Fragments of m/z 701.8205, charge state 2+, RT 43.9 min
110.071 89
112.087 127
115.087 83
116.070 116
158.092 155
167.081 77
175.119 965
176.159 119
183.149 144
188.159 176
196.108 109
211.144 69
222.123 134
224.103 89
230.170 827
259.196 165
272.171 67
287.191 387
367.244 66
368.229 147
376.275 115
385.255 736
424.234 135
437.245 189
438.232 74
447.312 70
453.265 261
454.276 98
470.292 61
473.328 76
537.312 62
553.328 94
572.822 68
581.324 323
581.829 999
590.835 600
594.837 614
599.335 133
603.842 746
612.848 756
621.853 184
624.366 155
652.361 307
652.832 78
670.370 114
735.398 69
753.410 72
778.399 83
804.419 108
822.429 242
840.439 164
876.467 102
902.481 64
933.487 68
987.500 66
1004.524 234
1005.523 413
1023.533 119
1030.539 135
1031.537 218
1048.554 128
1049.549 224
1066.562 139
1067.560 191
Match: [+229.1629]-GPSQAT[+79.9663]S[+79.9663]PIR (confidence 0.70); alternatively [+229.1629]-GPS[+79.9663]QATS[+79.9663]PIR (confidence 0.25)
Positional isomers that this scan does not fully resolve.
Fragment annotation (top candidate): 175.12 is y1 | 385.26 is y3 | 287.19 is b1 | 599.34 is b4 | 670.37 is b5 | 158.09 is y1-NH3 | 367.24 is y3-H2O | 368.23 is y3-NH3 | 454.28 is y4-H3PO4 | 453.27 is b3-H2O | 581.32 is b4-H2O | 652.36 is b5-H2O | 753.41 is b6-H3PO4 | 259.20 is a1 | 652.83 is precursor-H3PO4++ | 112.09 is R-NH3 immonium | 230.17 is whole tag

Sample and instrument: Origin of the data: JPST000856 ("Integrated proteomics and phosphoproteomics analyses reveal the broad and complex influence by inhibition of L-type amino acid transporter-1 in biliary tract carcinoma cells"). The sample originates from Homo sapiens. Experimental condition: strain: KKU-100; material: biliary tract cancer cells; extract: IMAC phosphopeptide enrichment. The enzyme used for digestion was trypsin. Note that the instrument was Q Exactive.